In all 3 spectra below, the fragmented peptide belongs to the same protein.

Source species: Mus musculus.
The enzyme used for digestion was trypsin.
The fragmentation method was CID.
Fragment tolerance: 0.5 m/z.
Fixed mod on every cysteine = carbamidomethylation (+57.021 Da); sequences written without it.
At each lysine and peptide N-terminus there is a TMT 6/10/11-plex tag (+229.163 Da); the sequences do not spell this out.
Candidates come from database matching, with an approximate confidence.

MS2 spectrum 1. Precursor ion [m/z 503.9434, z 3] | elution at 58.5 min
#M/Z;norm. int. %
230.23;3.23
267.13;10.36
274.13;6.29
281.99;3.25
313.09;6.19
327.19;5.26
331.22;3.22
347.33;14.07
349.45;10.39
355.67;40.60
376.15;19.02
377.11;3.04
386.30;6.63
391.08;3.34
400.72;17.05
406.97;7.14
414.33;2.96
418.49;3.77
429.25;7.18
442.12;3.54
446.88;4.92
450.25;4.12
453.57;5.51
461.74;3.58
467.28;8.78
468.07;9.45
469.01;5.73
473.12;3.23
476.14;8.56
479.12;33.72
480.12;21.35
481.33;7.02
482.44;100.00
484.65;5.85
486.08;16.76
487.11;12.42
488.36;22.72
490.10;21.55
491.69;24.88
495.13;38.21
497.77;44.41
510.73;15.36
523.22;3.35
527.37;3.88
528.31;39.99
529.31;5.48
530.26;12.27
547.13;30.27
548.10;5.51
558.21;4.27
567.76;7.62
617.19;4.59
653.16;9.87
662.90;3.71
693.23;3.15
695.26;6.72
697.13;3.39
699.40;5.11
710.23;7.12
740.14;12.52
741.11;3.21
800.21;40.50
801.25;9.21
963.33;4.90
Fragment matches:
376.15: y_1+ +K
490.10: y_2+ +N
547.13: y_3+ +G
710.23: y_4+ +Y
355.67: y_4++
429.25: y_5++ +F
486.08: y_6++ +L
653.16: b_3+ +M(ox)YL
800.21: b_4+ +F
400.72: b_4++
963.33: b_5+ +Y
482.44: b_5++
510.73: b_6++ +G
693.23: y_4-NH3+
497.77: parent-H2O+++
548.10: y_3+ iso1
801.25: b_4+ iso1
First choice: M(ox)YLFYGNK
Confidence: almost certain, 99%

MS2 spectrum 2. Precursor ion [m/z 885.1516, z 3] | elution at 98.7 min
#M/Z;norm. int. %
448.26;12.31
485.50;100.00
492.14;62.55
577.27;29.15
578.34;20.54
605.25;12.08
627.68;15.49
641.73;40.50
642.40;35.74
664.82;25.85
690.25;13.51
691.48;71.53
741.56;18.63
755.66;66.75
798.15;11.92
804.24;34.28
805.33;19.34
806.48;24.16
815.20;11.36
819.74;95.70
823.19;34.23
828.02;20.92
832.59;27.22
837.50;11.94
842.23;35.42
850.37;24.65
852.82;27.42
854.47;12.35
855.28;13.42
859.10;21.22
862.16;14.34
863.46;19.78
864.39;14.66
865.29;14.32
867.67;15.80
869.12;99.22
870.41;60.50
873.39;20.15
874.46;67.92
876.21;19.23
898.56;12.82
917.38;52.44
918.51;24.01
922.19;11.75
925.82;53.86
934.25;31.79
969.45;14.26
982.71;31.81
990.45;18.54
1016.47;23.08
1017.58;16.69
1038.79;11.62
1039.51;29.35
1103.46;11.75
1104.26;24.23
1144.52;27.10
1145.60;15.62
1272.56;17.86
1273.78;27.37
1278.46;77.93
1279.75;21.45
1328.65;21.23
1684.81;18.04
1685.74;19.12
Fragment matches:
448.26: y_3+ +CLR
577.27: y_4+ +E
690.25: y_5+ +I
804.24: y_6+ +N
917.38: y_7+ +L
1016.47: y_8+ +V
1144.52: y_9+ +Q
1272.56: y_10+ +Q
1684.81: y_15+
854.47: b_6+
969.45: b_7+ +D
641.73: b_11++
691.48: b_12++ +V
755.66: b_13++ +Q
819.74: b_14++ +Q
869.12: b_15++ +V
925.82: b_16++ +L
982.71: b_17++ +N
1039.51: b_18++ +I
1103.46: b_19++ +E
741.56: y_12-H2O++
837.50: b_6-NH3+
485.50: b_7++ or b_2+
805.33: y_6+ iso1
918.51: y_7+ iso1
1017.58: y_8+ iso1
1145.60: y_9+ iso1
1685.74: y_15+ iso1
First choice: RVAAQVDGGAQVQQVLNIECLR
Confidence: almost certain, 99%

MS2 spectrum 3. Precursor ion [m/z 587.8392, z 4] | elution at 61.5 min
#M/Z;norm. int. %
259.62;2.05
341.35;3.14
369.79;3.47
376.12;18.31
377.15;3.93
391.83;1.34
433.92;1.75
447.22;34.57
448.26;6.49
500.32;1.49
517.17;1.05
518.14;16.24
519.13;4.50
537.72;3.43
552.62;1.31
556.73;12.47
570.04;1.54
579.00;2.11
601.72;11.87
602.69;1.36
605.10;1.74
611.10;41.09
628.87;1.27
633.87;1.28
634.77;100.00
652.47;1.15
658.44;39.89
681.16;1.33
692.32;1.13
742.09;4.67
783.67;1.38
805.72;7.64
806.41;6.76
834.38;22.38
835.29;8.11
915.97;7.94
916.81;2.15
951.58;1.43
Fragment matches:
376.12: y_1+ +K
447.22: y_2+ +A
518.14: y_3+ +A
259.62: y_3++
341.35: y_4++ +Y
369.79: y_5++ +G
634.77: b_9++
742.09: b_11++ +DV
805.72: b_12++ +Q
834.38: b_13++ +G
915.97: b_14++ +Y
377.15: y_1+ iso1
448.26: y_2+ iso1
519.13: y_3+ iso1
First choice: VLQIVTNRDDVQGYAAK
Confidence: almost certain, 99%

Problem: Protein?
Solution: AP-2 complex subunit alpha-1 (Ap2a1, P17426).

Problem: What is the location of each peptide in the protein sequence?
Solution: VLQIVTNRDDVQGYAAK (465-481), MYLFYGNK (776-783), RVAAQVDGGAQVQQVLNIECLR (811-832).

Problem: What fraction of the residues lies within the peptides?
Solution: Coverage: 47 of 977 residues, 5%.